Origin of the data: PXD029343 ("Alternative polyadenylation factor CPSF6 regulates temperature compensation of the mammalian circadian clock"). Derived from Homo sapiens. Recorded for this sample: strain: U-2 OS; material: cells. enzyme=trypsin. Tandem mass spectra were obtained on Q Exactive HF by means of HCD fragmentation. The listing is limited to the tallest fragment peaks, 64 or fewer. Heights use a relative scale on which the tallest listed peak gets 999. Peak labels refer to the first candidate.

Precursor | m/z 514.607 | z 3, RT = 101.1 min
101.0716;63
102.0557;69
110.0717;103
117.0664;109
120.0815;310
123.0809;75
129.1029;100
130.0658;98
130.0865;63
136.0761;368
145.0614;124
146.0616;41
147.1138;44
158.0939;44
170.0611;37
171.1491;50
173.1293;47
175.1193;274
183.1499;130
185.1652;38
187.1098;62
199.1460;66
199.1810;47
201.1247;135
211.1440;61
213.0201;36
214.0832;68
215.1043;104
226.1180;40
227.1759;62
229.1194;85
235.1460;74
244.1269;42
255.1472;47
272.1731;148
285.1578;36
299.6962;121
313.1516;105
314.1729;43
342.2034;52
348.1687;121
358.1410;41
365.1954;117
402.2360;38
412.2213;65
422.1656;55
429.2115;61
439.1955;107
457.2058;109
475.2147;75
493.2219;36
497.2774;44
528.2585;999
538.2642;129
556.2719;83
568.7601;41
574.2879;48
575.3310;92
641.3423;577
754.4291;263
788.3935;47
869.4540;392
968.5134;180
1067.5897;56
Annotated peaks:
y3	528.2585
y4	641.3423
y6	869.4540
imm Y	136.0761
y1	175.1193
y5	754.4291
y7	968.5134
int(DL-28)	201.1247
b2	145.0614
y2-17	348.1687
y2	365.1954
b6-18	457.2058
a2	117.0664
int(VD)	215.1043
int(DL)	229.1194
b7-18	556.2719
b6	475.2147
b3-18	214.0832
int(VV)	199.1460
int(LL)	227.1759
int(SV)	187.1098
y8	1067.5897
int(DLL)	342.2034
int(VV-28)	171.1491
b7	574.2879
b9	788.3935
int(LL-28)	199.1810
y1-17	158.0939
int(VVD)	314.1729
b5-18	358.1410
Peptide matches:
* GSSGSVVVDLLYW[+3.9949]R - 0.90
Modified residues: oxidation to kynurenine on W13
Molecular formula: C69H108N18O22
Calculated monoisotopic mass: 1540.7886 Da
Share of listed intensity explained: 65%
Bonds covered: 9 of 13
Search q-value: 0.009
From protein: Isoform B of Reticulon-4 (RTN4, Q9NQC3-2)
Neutral mass: 1540.799 Da